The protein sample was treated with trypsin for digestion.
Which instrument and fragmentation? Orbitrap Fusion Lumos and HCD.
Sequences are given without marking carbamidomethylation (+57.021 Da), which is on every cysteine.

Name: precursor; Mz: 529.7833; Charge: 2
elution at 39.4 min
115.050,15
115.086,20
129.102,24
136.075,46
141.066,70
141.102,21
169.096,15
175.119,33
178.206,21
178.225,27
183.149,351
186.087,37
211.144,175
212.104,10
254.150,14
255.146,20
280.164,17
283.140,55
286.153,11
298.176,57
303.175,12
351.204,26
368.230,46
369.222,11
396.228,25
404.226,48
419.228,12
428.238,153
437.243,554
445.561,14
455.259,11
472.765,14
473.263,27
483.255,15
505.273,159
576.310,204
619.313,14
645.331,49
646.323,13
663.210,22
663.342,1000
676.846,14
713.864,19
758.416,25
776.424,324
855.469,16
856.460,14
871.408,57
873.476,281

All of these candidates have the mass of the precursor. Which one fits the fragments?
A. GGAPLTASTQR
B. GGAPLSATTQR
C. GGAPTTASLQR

B, which is GGAPLSATTQR. Looking at matched b and y ions, we get 12 for A, 15 for B and 9 for C.

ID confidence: almost certain
Matched peaks: 175.119 [y1] | 303.175 [y2] | 404.226 [y3] | 505.273 [y4] | 576.310 [y5] | 663.342 [y6] | 776.424 [y7] | 873.476 [y8] | 437.243 [y8++] | 472.765 [y9++] | 115.050 [b2] | 186.087 [b3] | 283.140 [b4] | 396.228 [b5] | 483.255 [b6] | 286.153 [y2-NH3] | 645.331 [y6-H2O] | 758.416 [y7-H2O] | 855.469 [y8-H2O] | 856.460 [y8-NH3] | 428.238 [y8-H2O++] | 255.146 [a4] | 368.230 [a5] | 455.259 [a6] | 141.102 [int. AP-CO] | 169.096 [int. AP] | 183.149 [int. PL-CO] | 211.144 [int. PL] | 280.164 [int. PLS-H2O] | 298.176 [int. PLS]